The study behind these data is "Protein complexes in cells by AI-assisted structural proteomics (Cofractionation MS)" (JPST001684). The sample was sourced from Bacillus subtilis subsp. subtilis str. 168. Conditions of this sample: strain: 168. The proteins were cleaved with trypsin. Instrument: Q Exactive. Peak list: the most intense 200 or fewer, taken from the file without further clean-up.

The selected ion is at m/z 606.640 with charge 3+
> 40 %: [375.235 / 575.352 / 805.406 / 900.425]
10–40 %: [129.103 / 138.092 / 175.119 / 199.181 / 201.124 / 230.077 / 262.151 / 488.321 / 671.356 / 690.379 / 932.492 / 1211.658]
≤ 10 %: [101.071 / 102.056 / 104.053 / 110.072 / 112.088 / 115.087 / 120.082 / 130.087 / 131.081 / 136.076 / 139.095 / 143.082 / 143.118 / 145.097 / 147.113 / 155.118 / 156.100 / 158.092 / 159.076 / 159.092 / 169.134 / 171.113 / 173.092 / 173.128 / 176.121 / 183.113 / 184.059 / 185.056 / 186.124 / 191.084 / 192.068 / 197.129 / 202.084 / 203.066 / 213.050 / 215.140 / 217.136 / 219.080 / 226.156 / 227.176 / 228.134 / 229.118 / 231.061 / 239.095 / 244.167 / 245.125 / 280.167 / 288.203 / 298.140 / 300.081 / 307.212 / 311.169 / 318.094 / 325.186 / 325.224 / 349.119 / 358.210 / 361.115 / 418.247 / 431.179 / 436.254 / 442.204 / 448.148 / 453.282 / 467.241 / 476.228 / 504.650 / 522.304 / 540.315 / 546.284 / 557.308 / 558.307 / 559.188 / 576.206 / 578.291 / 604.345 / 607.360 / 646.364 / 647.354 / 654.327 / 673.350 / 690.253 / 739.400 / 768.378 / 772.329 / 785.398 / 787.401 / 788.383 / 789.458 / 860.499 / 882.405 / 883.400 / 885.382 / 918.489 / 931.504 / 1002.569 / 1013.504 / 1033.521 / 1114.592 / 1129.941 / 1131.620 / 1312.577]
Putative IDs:
1. KPVQSMNDIDDSIISR	99%
PTMs: none
Elemental formula: C75H128N22O28S
Theoretical neutral mass: 1816.8989 Da
Share of listed intensity explained: 71%
Bonds covered: 14 of 15
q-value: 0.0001
Source protein: Spore coat protein F-like protein YhcQ (yhcQ, P54601)
Precursor neutral mass: 1816.898 Da
Peak labels:
ion	m/z
y1+	175.12
y2+	262.15
y3+	375.24
y4+	488.32
y5+	575.35
y6+	690.38
y7+	805.41
y8+	918.49
y9+	1033.52
b2+	226.16
b3+	325.22
b4+	453.28
b5+	540.32
b6+	671.36
b7+	785.40
b8+	900.43
b9+	1013.50
y1-NH3+	158.09
y2-NH3+	245.13
y3-NH3+	358.21
y6-NH3+	673.35
y7-H2O+	787.40
y7-NH3+	788.38
b3-H2O+	307.21
b4-NH3+	436.25
b5-H2O+	522.30
b6-NH3+	654.33
b7-NH3+	768.38
b8-NH3+	883.40
b8-NH3++	442.20
b12-H2O+	1312.58
PV-CO internal	169.13
SI-CO internal	173.13
SI-H2O internal	183.11
DS-H2O internal	185.06
SM-CO internal	191.08
PV internal	197.13
II-CO internal	199.18
SI internal	201.12
ND-CO internal	202.08
DS internal	203.07
SM internal	219.08
II internal	227.18
VQ internal	228.13
DI internal	229.12
ND internal	230.08
DD internal	231.06
DDS-H2O internal	300.08
DDS internal	318.09
PVQ internal	325.19
MND internal	361.12
IDDS internal	431.18
SMND internal	448.15
imm Q	101.07
imm M	104.05
imm R-NH3	112.09
y1+ 13C	176.12